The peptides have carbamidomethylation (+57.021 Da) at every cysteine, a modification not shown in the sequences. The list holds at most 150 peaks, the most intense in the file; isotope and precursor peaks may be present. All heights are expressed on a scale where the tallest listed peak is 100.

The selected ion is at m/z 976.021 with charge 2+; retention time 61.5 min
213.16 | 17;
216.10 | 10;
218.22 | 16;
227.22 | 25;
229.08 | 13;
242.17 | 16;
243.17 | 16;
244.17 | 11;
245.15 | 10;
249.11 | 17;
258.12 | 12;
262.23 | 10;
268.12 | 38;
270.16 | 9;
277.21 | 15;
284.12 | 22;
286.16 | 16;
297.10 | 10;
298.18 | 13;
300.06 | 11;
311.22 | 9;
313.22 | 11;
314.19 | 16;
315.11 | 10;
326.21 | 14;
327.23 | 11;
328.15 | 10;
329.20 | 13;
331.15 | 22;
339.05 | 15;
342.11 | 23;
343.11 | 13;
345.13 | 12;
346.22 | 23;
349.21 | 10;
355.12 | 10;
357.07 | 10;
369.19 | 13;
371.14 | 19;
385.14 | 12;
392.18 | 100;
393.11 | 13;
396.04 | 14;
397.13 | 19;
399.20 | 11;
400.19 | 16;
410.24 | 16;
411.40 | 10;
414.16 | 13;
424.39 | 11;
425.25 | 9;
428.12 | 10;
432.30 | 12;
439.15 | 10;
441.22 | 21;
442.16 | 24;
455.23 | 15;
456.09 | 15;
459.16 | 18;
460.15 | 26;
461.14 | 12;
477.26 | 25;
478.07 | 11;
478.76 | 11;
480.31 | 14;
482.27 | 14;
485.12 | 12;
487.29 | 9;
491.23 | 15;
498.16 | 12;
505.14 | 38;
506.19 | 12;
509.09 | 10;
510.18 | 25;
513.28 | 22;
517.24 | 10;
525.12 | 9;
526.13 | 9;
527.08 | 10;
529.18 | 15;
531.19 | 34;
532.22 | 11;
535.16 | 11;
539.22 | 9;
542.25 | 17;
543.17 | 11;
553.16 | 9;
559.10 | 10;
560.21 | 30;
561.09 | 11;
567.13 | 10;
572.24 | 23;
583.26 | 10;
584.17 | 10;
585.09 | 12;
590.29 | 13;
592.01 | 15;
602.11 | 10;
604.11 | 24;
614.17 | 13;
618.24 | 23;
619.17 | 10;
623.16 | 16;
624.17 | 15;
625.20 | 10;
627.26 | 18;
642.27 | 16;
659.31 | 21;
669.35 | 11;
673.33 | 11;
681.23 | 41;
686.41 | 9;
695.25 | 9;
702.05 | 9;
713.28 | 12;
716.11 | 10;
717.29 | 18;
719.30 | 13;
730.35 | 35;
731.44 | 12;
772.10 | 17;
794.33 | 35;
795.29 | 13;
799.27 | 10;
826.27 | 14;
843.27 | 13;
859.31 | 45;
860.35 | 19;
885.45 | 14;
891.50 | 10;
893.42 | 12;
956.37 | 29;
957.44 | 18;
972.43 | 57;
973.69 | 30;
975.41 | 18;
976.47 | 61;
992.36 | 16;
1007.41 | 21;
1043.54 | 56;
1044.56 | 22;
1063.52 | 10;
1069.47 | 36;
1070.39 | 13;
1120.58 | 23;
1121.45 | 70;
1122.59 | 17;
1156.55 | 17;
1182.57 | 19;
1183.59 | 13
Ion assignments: 349.21 y3 +SSR; 567.13 y5 +SM; 624.17 y6 +G; 681.23 y7 +G; 794.33 y8 +L; 893.42 y9 +V; 1007.41 y10 +N; 1121.45 y11 +N; 392.18 b3 +IYD; 505.14 b4 +L; 618.24 b5 +I; 717.29 b6 +V; 331.15 y3-H2O; 249.11 a2; 590.29 a5; 393.11 b3 iso1; 506.19 b4 iso1; 619.17 b5 iso1; 795.29 y8 iso1; 1122.59 y11 iso1
Best match: IYDLIVLNNVLGGSMSSR
Est. probability: 99%
Share of listed intensity explained: 19%
Backbone bonds with an ion: 12 of 17
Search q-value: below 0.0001
Source protein: Uncharacterized zinc protease YmxG (ymxG, Q04805)
Protein's organism: Bacillus subtilis

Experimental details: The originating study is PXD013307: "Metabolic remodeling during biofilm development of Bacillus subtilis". Species sampled: Bacillus subtilis subsp. subtilis NCIB 3610 = ATCC 6051 = DSM 10. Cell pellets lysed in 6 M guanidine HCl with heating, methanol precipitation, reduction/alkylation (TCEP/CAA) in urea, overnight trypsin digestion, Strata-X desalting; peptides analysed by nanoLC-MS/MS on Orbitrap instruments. The sample: strain: NCIB 3610; material: pellicle biofilm cells; time: 28 h. Protease: trypsin. How were the ions fragmented? By HCD. Fragment tolerance: 0.5 m/z.